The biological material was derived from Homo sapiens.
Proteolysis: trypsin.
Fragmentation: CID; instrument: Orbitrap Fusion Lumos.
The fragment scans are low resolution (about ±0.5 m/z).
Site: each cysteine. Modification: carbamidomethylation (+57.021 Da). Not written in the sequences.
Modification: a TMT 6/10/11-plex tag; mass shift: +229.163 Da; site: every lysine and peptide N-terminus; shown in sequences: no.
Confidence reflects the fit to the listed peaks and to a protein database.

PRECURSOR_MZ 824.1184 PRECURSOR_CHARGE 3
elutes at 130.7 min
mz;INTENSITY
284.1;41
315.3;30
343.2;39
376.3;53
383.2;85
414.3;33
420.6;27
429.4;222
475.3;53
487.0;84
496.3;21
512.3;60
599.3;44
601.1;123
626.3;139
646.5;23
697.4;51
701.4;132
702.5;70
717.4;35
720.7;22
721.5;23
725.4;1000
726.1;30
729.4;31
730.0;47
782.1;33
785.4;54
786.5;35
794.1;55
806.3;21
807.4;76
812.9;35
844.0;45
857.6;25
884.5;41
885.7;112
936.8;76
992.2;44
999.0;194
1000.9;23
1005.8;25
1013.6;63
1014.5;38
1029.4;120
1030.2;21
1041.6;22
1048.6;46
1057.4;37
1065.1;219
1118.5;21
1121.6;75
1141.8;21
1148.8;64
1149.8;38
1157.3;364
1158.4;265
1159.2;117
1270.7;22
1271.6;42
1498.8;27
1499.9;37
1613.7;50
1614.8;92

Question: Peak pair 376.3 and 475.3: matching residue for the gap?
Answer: Taking the difference yields 99.0, in agreement with valine (V), residue mass 99.1.

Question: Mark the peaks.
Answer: 315.3 (a1), 343.2 (b1), 376.3 (y1), 414.3 (b2), 429.4 (y5^2), 475.3 (y2), 487.0 (y6^2 or y10^3), 599.3 (b4), 601.1 (y8^2), 701.4 (y4), 702.5 (y4 13C), 729.4 (y10^2), 785.4 (b5), 786.5 (b5 13C), 794.1 (y11^2), 807.4 (b12^2), 857.6 (y5), 884.5 (b6), 885.7 (b13^2), 1013.6 (b7), 1014.5 (b7 13C), 1029.4 (y15^2), 1141.8 (b8), 1270.7 (b9), 1498.8 (b11), 1613.7 (b12)

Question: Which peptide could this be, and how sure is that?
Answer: LAGQWVEQEVEDRPEVK (0.99)

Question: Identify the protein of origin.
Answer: Box C/D snoRNA protein 1 (ZNHIT6, Q9NWK9), residues 92 to 108.

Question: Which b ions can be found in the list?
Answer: b1, b2, b4, b5, b6, b7, b8, b9, b11, b12 and b13.

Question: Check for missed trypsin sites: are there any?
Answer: Missed cleavages: none.

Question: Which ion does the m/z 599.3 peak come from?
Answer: The signal at m/z 599.3 corresponds to b4, namely the first 4 residues (LAGQ), charge 1+.